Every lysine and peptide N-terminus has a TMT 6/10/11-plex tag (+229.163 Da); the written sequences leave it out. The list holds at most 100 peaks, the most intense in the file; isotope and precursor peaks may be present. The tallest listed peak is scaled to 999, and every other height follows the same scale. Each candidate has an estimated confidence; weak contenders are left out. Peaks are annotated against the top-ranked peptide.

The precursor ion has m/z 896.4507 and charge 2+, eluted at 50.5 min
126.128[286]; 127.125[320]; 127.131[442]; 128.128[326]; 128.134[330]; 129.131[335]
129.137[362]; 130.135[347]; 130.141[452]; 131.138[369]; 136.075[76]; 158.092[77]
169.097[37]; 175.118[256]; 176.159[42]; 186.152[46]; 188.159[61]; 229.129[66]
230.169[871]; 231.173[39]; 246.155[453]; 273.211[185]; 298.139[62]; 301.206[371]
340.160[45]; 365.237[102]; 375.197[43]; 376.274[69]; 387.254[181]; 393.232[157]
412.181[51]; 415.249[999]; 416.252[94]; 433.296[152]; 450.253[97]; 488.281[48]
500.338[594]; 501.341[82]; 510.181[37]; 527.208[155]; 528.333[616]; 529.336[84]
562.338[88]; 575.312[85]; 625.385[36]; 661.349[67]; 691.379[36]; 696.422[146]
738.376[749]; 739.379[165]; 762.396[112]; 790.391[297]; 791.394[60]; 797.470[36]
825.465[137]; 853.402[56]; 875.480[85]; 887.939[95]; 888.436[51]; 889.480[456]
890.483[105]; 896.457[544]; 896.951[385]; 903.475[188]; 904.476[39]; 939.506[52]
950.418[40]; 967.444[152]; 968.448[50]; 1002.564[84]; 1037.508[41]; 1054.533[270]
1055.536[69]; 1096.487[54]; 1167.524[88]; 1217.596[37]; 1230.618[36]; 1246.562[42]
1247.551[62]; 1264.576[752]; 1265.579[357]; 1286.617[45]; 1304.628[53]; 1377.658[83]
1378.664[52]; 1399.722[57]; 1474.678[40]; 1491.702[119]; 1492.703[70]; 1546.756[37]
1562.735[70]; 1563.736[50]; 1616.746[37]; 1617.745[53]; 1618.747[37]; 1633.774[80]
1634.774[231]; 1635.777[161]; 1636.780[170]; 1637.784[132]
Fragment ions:
| m/z | ion |
|---|---|
| 126.128 | reporter ion |
| 127.125 | reporter ion |
| 127.131 | reporter ion |
| 128.128 | reporter ion |
| 128.134 | reporter ion |
| 129.131 | reporter ion |
| 129.137 | reporter ion |
| 130.135 | reporter ion |
| 130.141 | reporter ion |
| 131.138 | reporter ion |
| 136.075 | immonium Y |
| 158.092 | y1-NH3 |
| 169.097 | PA internal |
| 175.118 | y1 |
| 229.129 | y2-NH3 |
| 230.169 | intact tag |
| 231.173 | intact tag M+1 |
| 246.155 | y2 |
| 273.211 | a1 |
| 298.139 | PAE internal |
| 301.206 | b1 |
| 375.197 | y3 |
| 387.254 | a2 |
| 412.181 | PAEN internal |
| 415.249 | b2 |
| 416.252 | b2 M+1 |
| 488.281 | y4 |
| 500.338 | a3 |
| 501.341 | a3 M+1 |
| 527.208 | PAEND internal |
| 528.333 | b3 |
| 529.336 | b3 M+1 |
| 575.312 | y5 |
| 625.385 | b4 |
| 696.422 | b5 |
| 738.376 | y6 |
| 739.379 | y6 M+1 |
| 797.470 | a6 |
| 825.465 | b6 |
| 853.402 | y7 |
| 887.939 | precursor-NH3^2+ |
| 888.436 | precursor-NH3^2+ M+1 |
| 896.457 | precursor^2+ |
| 896.951 | precursor^2+ M+1 |
| 939.506 | b7 |
| 950.418 | y8-NH3 |
| 967.444 | y8 |
| 968.448 | y8 M+1 |
| 1037.508 | b8-NH3 |
| 1054.533 | b8 |
| 1055.536 | b8 M+1 |
| 1096.487 | y9 |
| 1167.524 | y10 |
| 1217.596 | b9 |
| 1246.562 | y11-H2O |
| 1247.551 | y11-NH3 |
| 1264.576 | y11 |
| 1265.579 | y11 M+1 |
| 1286.617 | b10-H2O |
| 1304.628 | b10 |
| 1377.658 | y12 |
| 1378.664 | y12 M+1 |
| 1474.678 | y13-NH3 |
| 1491.702 | y13 |
| 1492.703 | y13 M+1 |
| 1546.756 | b12 |
Possible identities:
1. ANLPAENDYSLEAR [90%]
Precursor mass error: -7.4 ppm
Explained intensity: 80%
Backbone bonds with an ion: 13 of 13
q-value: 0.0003
Source protein: Syntaxin-4 (Syx4, Q7KVY7)
Residues: 148-161
Residues whose order the peaks leave open: none
Another precursor seems to contribute: YGPNELPTEEGK (2+, m/z 896.48): y1 376.274, y2 433.296, b2 450.253, y3 562.338, b4 661.349, y4 691.379, b5 790.391, y6 889.480, b6 903.475, y7 1002.564, b9 1230.618, y11 1399.722

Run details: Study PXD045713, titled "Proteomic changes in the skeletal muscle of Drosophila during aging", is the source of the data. Source species: Drosophila melanogaster. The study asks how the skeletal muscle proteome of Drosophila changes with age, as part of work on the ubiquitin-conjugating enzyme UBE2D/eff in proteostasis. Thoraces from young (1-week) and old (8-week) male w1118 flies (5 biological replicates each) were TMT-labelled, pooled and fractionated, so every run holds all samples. Conditions of this sample: run type: fraction series; strain: w1118; material: thorax (skeletal muscle), male; mixed conditions: age 1 week and 8 weeks; fraction: 4. Digestion was done with trypsin. Acquisition details: instrument Orbitrap Fusion, fragmentation HCD.